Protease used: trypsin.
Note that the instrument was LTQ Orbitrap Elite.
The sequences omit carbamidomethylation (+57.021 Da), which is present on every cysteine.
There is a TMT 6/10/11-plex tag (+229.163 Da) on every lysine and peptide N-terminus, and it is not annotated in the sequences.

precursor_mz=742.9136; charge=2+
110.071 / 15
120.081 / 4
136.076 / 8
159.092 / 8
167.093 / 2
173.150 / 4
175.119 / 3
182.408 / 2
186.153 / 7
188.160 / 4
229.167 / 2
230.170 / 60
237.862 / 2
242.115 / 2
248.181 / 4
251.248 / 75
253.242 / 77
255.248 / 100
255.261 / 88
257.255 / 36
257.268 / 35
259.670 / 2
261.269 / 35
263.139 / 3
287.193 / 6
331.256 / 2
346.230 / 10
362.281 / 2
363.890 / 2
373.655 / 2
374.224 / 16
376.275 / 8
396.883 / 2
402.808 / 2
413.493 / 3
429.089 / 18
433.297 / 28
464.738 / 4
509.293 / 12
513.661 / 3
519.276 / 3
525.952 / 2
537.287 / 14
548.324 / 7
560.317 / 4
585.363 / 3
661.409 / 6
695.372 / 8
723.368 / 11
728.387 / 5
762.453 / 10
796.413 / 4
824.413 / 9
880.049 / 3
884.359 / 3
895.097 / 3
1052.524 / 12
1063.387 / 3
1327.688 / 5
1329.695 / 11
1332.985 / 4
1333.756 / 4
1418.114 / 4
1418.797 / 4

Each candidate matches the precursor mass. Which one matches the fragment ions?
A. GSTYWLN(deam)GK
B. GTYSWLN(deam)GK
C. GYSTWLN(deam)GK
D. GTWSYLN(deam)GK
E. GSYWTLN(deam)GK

Final answer: E, GSYWTLN(deam)GK.

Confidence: high
Peak labels:
376.28  y_1
433.30  y_2
548.32  y_3
661.41  y_4
762.45  y_5
287.19  b_1
374.22  b_2
537.29  b_3
723.37  b_4
824.41  b_5
1052.52  b_7
519.28  b_3-18
346.23  a_2
509.29  a_3
695.37  a_4
796.41  a_5
136.08  Imm-Y
159.09  Imm-W
230.17  tag ion